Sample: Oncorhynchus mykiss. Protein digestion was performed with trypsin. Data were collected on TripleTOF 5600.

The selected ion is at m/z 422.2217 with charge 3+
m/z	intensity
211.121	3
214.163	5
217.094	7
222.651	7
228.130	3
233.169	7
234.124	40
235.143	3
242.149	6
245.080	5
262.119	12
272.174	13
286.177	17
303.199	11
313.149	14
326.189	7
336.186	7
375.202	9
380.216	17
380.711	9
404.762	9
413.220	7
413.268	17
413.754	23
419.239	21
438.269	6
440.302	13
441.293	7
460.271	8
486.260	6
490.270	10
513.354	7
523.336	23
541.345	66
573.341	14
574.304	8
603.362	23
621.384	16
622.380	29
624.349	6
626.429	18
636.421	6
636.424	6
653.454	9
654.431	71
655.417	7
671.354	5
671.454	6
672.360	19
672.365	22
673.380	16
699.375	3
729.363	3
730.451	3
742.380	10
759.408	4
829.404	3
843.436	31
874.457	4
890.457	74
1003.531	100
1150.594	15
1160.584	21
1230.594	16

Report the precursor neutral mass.
1263.643 Da; that is (m/z − 1.00728) times 3.

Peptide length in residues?
Peptide length = 10 residues.

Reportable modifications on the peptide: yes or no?
None.

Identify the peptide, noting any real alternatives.
NFIMADELRR - high, 95%

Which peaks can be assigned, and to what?
y8 1003.53, y7 890.46, a2 234.12, y6²⁺ 380.22, y9 1150.59, y4 573.34, b2 262.12, y6-NH3 742.38, b3 375.20, y5-NH3 671.35, y6 759.41

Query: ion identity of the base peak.
m/z 1003.531: y8, the last 8 residues (IMADELRR), charge 1+.

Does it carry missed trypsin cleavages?
1 left uncut: after R9.

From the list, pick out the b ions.
b2 and b3.

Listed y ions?
y4, y6, y7, y8 and y9.